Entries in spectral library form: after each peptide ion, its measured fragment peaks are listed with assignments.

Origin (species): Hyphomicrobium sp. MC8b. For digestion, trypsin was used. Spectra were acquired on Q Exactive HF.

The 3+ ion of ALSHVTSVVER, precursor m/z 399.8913
> 84.081 1245
> 86.097 8789 [imm(L/I)]
> 110.072 7954 [imm(H)]
> 112.087 643 [imm(R-NH3)]
> 115.087 393
> 116.071 577
> 120.081 1986
> 129.102 550
> 157.133 6484 [a2]
> 158.092 1837 [y1-NH3]
> 159.113 658 [int. SV-CO]
> 164.082 483
> 166.061 446
> 167.092 584
> 175.119 9448 [y1]
> 179.093 1423
> 185.128 692 [b2]
> 187.107 488 [int. SV]
> 195.087 609
> 197.104 1597 [int. SH-CO]
> 201.123 1295 [int. LS]
> 207.087 1698 [int. SH-H2O]
> 208.071 1792
> 209.139 2166 [int. HV-CO]
> 212.590 1608
> 217.134 530
> 225.098 10000 [int. SH]
> 229.119 1342 [int. VE]
> 237.135 706 [int. HV]
> 269.123 1317
> 270.144 734
> 287.136 1201 [y2-NH3]
> 304.162 2805 [y2]
> 304.645 374
> 305.103 521
> 306.157 487 [int. SHV-H2O]
> 320.172 1216 [int. LSH-H2O]
> 324.166 1886 [int. SHV]
> 338.184 1134 [int. LSH]
> 347.687 526
> 363.211 467
> 368.190 425
> 381.223 465 [a4]
> 386.200 696 [y3-NH3]
> 391.207 399 [b4-H2O]
> 403.230 5879 [y3]
> 407.202 413
> 409.221 637 [b4]
> 418.242 1180
> 471.222 429
> 502.296 1448 [y4]
> 508.284 403 [b5]
> 588.341 428
> 589.330 2456 [y5]
> 690.377 3879 [y6]
> 771.441 391 [y7-H2O]
> 789.444 4277 [y7]
Estimated probability: 99%

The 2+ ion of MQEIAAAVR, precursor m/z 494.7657
> 70.066 1344
> 72.081 3633 [imm(V)]
> 84.045 309 [imm(E-H2O)]
> 84.081 1252
> 86.097 3979 [imm(L/I)]
> 87.056 250
> 101.071 1119 [imm(Q)]
> 102.055 410 [imm(E)]
> 104.053 10000 [imm(M)]
> 110.072 6411
> 129.066 1010
> 129.102 1169
> 136.075 285
> 143.118 287 [int. AV-CO]
> 147.113 324
> 149.074 4897
> 158.092 850 [y1-NH3]
> 171.113 775 [int. AV]
> 173.092 332
> 175.119 4155 [y1]
> 185.165 779
> 187.107 414
> 197.129 307
> 201.086 375
> 204.134 385
> 209.140 1740
> 212.103 402
> 214.118 429 [int. AAA]
> 215.138 277
> 237.134 1798
> 240.098 315 [int. QE-H2O]
> 243.080 1770 [b2-NH3]
> 244.092 861
> 256.164 259 [int. IAA]
> 257.160 842 [y2-NH3]
> 258.108 371 [int. QE]
> 260.107 2646 [b2]
> 279.679 713
> 285.191 379
> 293.676 3708
> 296.157 261
> 328.199 312 [y3-NH3]
> 332.209 273
> 343.164 272
> 343.211 764
> 345.225 677 [y3]
> 350.219 1473
> 354.164 399
> 367.197 316
> 389.147 1126 [b3]
> 416.262 1769 [y4]
> 420.239 662 [y8-H2O²⁺]
> 430.274 260
> 449.287 2959
> 487.298 3669 [y5]
> 543.361 380
> 558.351 826
> 586.344 1404
> 600.383 2988 [y6]
> 601.379 306
> 645.356 296
> 729.424 5195 [y7]
> 787.435 262
> 840.457 1401 [y8-NH3]
Estimated probability: 99%

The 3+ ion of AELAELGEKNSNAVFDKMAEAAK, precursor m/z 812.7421
> 171.112 341 [int. LG]
> 173.092 4114 [a2]
> 185.128 1580 [int. LA]
> 187.071 271 [int. GE]
> 199.107 284
> 201.087 10000 [b2]
> 202.088 721 [b2 M+1]
> 212.918 445
> 215.139 665 [int. EL-CO]
> 218.150 1390 [y2]
> 226.119 657
> 240.134 617
> 243.133 298 [int. EL]
> 244.129 333 [int. DK]
> 272.124 734 [int. AEA]
> 286.178 290 [a3]
> 289.186 1655 [y3]
> 296.159 814 [b3-H2O]
> 303.215 314
> 314.170 6191 [b3]
> 342.169 484
> 357.211 291 [a4]
> 385.206 1061 [b4]
> 387.161 277 [int. NSNA]
> 418.228 1014 [y4]
> 425.204 308
> 429.202 282
> 443.215 277 [int. ELAE]
> 489.266 1863 [y5]
> 505.754 717 [y9²⁺]
> 514.253 1053 [b5]
> 602.288 607 [y6-H2O]
> 614.329 352
> 620.306 1938 [y6]
> 629.324 281
> 646.286 274
> 701.314 272
> 722.314 671
> 748.402 2378 [y7]
> 749.396 304
> 783.370 281
> 793.356 709
> 800.383 302
> 863.423 1863 [y8]
> 876.928 268 [y16²⁺]
> 896.444 282 [y17-H2O²⁺]
> 905.440 952 [y17²⁺]
> 943.444 710
> 953.464 565 [y18-NH3²⁺]
> 961.984 764 [y18²⁺]
> 963.474 263
> 1010.498 4348 [y9]
> 1014.480 298
> 1062.024 638 [y20²⁺]
> 1062.507 626
> 1109.567 1907 [y10]
> 1119.555 314
> 1137.582 351
> 1180.592 862 [y11]
> 1294.628 322 [y12]
> 1327.634 336 [b13]
> 1381.667 849 [y13]
> 1382.691 264
> 1495.712 859 [y14]
Estimated probability: 99%